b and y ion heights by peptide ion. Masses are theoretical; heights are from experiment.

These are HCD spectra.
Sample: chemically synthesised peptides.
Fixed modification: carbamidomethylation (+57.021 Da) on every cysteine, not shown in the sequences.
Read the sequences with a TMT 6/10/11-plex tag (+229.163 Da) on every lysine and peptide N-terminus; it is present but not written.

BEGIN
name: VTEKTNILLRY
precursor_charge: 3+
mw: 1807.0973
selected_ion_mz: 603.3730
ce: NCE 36
# m/e  RA  assignment
182.081  5  y1
329.239  20  b1
338.182  6  y2
430.286  5  b2
451.266  5  y3
458.797  14  b4++
509.321  11  b5++
559.329  9  b3
564.350  7  y4
566.342  100  b6++
622.884  79  b7++
625.395  12  y8++
677.434  6  y5
679.426  61  b8++
689.916  6  y9++
735.968  27  b9++
740.440  33  y10++
791.477  6  y6
892.525  7  y7
END

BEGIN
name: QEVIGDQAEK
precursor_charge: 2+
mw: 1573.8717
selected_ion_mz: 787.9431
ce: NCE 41
# m/e  RA  assignment
358.229  45  b1
376.276  49  y1
487.271  100  b2
505.318  23  y2
576.355  20  y3
586.340  74  b3
699.424  28  b4
704.414  35  y4
756.445  9  b5
819.441  9  y5
871.472  45  b6
876.462  40  y6
989.547  24  y7
999.531  12  b7
1070.568  8  b8
1088.615  11  y8
1199.611  10  b9
1217.657  13  y9
END

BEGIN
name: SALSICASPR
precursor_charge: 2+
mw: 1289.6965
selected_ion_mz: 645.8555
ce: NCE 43
# m/e  RA  assignment
175.119  51  y1
272.172  36  y2
317.202  41  b1
359.204  14  y3
388.239  45  b2
430.241  11  y4
501.323  50  b3
588.355  100  b4
590.271  10  y5
701.440  39  b5
703.356  6  y6
790.388  13  y7
861.470  25  b6
903.472  11  y8
932.507  9  b7
974.509  12  y9
1019.539  6  b8
END

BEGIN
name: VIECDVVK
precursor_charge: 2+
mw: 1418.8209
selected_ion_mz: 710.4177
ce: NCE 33
# m/e  RA  assignment
329.239  100  b1
376.276  95  y1
442.323  42  b2
475.344  34  y2
571.365  33  b3
574.413  61  y3
689.440  16  y4
731.396  7  b4
846.423  66  b5
849.470  30  y5
945.491  24  b6
978.513  29  y6
1044.560  19  b7
1091.597  38  y7
END